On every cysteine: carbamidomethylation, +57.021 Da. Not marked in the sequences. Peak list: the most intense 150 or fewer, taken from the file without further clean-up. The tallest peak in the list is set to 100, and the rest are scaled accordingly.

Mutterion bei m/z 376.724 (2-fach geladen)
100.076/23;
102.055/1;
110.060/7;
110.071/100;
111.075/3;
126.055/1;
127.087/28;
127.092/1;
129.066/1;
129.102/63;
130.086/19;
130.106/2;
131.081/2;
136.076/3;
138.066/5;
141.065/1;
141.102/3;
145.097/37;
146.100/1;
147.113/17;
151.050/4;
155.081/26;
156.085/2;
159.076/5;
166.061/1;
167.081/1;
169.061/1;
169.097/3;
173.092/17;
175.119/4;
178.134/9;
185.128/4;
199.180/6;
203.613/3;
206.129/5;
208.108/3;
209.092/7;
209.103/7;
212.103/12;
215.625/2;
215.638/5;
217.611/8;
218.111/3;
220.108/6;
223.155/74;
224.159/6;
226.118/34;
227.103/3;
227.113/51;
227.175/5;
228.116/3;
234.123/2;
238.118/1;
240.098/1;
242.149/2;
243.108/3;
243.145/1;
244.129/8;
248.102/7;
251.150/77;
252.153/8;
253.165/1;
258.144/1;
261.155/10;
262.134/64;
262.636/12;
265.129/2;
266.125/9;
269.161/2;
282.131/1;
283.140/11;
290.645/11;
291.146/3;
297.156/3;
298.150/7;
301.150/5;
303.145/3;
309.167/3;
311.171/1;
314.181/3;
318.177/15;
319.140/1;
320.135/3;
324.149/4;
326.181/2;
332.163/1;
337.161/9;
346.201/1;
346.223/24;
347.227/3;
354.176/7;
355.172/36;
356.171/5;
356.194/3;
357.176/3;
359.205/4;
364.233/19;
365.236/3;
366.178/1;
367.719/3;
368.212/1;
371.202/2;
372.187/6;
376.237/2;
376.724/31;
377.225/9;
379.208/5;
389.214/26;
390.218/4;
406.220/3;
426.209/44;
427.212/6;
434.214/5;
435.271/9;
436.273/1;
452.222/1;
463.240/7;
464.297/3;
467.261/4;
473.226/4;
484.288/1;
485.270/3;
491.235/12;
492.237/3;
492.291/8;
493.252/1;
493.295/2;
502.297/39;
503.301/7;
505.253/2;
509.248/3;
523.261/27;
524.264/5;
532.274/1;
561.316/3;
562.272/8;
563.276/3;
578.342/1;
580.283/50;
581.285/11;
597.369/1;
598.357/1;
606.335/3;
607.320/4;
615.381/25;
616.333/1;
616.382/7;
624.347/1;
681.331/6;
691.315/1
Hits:
1) HLIAGNK [0.99]
Formula: C33H57N11O9
Theoretical neutral mass: 751.4341 Da
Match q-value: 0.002
Measured neutral mass: 751.433 Da
Stretches of unproven order: none
Assignments: 110.071: immonium H | 111.075: immonium H isotope | 129.102: y1-18 | 130.086: y1-17 | 130.106: y1-18 isotope | 147.113: y1 | 223.155: a2 | 224.159: a2 isotope | 242.149: int. IAG | 243.108: int. AGN | 243.145: y2-18 | 244.129: y2-17 | 251.150: b2 | 252.153: b2 isotope | 261.155: y2 | 301.150: y3-17 | 318.177: y3 | 346.223: b3-18 | 347.227: b3-18 isotope | 356.194: int. IAGN | 364.233: b3 | 365.236: b3 isotope | 367.719: precursor-18^2+ | 368.212: precursor-17^2+ | 371.202: y4-18 | 372.187: y4-17 | 376.724: precursor^2+ | 377.225: precursor^2+ isotope | 389.214: y4 | 390.218: y4 isotope | 435.271: b4 | 436.273: b4 isotope | 464.297: a5 | 485.270: y5-17 | 492.291: b5 | 493.295: b5 isotope | 502.297: y5 | 503.301: y5 isotope | 578.342: a6 | 598.357: y6-17 | 606.335: b6 | 615.381: y6 | 616.382: y6 isotope

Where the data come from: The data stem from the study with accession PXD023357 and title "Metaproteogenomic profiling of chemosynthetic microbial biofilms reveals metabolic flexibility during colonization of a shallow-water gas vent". Sample conditions: organism: microbial mat metagenome (Epsilon- and Gammaproteobacteria); material: filamentous microbial biofilm; setting: shallow-water marine gas vent, about 3 m depth; extract: total protein, Laemmli buffer and urea, in-gel trypsin digest; method: label-free nanoLC-MS/MS, C18, Q Exactive HF, data-dependent acquisition. Digested with trypsin.